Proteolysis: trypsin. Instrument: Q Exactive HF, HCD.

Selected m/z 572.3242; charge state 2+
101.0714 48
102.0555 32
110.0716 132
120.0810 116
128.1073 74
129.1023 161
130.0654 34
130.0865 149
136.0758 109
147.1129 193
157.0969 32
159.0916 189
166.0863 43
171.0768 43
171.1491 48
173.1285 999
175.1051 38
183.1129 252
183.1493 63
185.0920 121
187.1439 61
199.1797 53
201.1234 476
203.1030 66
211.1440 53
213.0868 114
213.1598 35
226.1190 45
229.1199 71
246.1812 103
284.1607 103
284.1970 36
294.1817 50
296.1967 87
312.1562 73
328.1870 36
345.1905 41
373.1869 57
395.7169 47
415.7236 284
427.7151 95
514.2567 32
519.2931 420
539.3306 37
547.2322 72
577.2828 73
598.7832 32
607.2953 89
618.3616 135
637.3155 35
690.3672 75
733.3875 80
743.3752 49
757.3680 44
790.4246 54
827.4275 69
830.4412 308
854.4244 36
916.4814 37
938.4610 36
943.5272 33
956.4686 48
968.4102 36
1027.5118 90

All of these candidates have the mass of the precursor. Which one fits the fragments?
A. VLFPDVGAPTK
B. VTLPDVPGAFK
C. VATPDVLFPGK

Choice B (VTLPDVPGAFK). Matched b and y ions by option: 2 for A, 9 for B and 1 for C.

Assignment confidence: very strong
Interpreted peaks: a2 at 173.1285, b2 at 201.1234, y5 at 519.2931, y8 at 830.4412, y8^2 at 415.7236, b2-H2O at 183.1129, y1 at 147.1129, y1-H2O at 129.1023, y1-NH3 at 130.0865, y6 at 618.3616, int PD-CO at 185.0920, imm. F at 120.0810, int PD at 213.0868, b3-H2O at 296.1967, y7 at 733.3875, int PDV at 312.1562, int LP-CO at 183.1493, int PGAF at 373.1869, int LP at 211.1440, y2 at 294.1817, int PGA at 226.1190, y9 at 943.5272